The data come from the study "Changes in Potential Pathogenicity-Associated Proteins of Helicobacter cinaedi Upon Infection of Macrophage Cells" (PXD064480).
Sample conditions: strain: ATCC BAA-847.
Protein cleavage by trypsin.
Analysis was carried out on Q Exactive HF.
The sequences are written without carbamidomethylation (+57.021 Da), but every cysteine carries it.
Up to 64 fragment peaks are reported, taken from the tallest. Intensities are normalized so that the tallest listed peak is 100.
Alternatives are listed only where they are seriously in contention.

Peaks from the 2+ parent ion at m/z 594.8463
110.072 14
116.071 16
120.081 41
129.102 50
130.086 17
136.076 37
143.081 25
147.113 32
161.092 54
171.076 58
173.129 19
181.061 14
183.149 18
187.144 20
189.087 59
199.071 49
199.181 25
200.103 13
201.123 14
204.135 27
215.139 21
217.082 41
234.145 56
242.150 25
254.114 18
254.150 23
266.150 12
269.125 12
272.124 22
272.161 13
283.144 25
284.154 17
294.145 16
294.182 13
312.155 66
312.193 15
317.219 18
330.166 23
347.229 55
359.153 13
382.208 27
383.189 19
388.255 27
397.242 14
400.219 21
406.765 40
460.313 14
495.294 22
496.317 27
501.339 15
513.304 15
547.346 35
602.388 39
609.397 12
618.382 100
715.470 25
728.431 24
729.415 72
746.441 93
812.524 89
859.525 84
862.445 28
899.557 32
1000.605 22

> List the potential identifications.
TSTSPLTLALGK - very high

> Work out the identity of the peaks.
812.52: y8, 189.09: b2, 171.08: b2-H2O, 161.09: a2, 129.10: y1-H2O, 406.77: y8++, 602.39: y6, 147.11: y1, 899.56: y9, 388.26: y4, 204.14: y2, 242.15: internal ALG, 715.47: y7, 272.12: b3-H2O, 1000.61: y10, 317.22: y3, 130.09: y1-NH3, 501.34: y5, 312.19: internal PLT, 359.15: b4-H2O, 294.18: internal PLT-H2O, 609.40: internal PLTLAL
Further peaks fit a co-eluting peptide: ESIIQASILSK (2+, m/z 594.85): 217.08: b2, 234.15: y2, 330.17: b3, 347.23: y3, 460.31: y4, 547.35: y5, 618.38: y6, 746.44: y7, 859.53: y8